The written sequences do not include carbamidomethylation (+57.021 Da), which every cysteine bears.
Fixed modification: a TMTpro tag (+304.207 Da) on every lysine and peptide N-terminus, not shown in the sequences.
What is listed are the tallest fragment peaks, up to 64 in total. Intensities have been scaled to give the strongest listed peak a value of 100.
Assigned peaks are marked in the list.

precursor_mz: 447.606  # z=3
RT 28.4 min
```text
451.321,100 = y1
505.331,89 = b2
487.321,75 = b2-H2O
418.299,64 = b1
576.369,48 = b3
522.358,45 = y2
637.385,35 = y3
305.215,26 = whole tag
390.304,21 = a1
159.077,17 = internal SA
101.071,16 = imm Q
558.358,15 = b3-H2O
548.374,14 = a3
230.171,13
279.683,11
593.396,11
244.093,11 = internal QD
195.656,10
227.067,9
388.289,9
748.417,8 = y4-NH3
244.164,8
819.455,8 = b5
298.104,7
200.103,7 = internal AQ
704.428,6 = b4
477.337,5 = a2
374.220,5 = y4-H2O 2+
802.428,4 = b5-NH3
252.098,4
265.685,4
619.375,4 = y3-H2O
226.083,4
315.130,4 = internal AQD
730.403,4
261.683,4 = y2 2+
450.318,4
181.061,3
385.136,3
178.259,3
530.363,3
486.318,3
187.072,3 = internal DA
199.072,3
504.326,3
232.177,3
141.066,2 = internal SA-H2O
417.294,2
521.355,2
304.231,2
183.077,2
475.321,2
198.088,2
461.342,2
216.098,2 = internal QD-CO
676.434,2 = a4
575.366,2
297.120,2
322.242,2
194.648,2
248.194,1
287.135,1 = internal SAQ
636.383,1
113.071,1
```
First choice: ISAQDAK, 99%
Modified residues: only the fixed ones; Molecular formula: C46[13C]14H103N11[15N]4O18; Theoretical neutral mass: 1339.7957 Da; Intensity explained: 81%; Bonds covered: 6 of 6; Protein match: Enoyl-CoA hydratase, mitochondrial (Echs1, Q8BH95); Residues: 198-204; Residues whose order the peaks leave open: none

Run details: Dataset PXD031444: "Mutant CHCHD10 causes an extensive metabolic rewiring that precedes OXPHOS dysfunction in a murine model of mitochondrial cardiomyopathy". Organism: Mus musculus. Peptides were produced with trypsin as the protease. Mass spectrometer: Orbitrap Fusion Lumos. Fragmentation method: HCD.